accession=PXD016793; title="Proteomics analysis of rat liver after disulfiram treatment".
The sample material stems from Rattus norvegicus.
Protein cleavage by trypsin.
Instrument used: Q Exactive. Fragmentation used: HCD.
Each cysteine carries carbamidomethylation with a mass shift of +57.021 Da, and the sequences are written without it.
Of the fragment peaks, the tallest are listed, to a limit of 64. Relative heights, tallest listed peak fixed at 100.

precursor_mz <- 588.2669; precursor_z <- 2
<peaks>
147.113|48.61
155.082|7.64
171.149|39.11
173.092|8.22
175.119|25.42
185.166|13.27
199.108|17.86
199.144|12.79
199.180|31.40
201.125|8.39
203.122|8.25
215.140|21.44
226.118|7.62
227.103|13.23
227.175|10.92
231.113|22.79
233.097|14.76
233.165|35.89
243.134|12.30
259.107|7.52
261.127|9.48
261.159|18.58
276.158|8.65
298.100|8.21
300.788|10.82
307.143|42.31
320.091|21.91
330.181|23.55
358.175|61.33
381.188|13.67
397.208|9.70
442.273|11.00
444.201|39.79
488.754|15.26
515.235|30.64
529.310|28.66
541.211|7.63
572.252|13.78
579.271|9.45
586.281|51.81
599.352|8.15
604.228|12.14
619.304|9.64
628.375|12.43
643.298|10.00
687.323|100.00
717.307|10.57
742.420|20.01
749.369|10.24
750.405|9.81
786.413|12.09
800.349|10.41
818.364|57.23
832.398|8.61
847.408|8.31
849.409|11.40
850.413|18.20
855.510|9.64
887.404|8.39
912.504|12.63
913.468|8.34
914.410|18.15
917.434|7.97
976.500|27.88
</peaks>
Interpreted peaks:
147.113: y(1)
155.082: internal TA-H2O
173.092: internal TA
231.113: a(2)
233.097: internal MT
259.107: b(2)
307.143: y(2)
330.181: a(3)
358.175: b(3)
381.188: internal TAAH
444.201: y(3)
515.235: y(4)
572.252: b(5)-H2O
579.271: prec-H2O^2
586.281: y(5)
687.323: y(6)
800.349: y(7)-H2O
818.364: y(7)
917.434: y(8)
Best hit: [Gln->pyro-Glu]-QFVMTAAHCK 0.90
Modifications: cyclisation to pyroglutamate on the N-terminus
Calculated mass: 1174.5263 Da
Mass error: -6.0 ppm
Matched intensity: 47%
Bonds covered: 8 of 9
Source protein: Mast cell protease 1 (Mcpt1, P09650)
Species: Rattus norvegicus
Precursor neutral mass: 1174.519 Da
Order not shown by the fragments: Q1-F2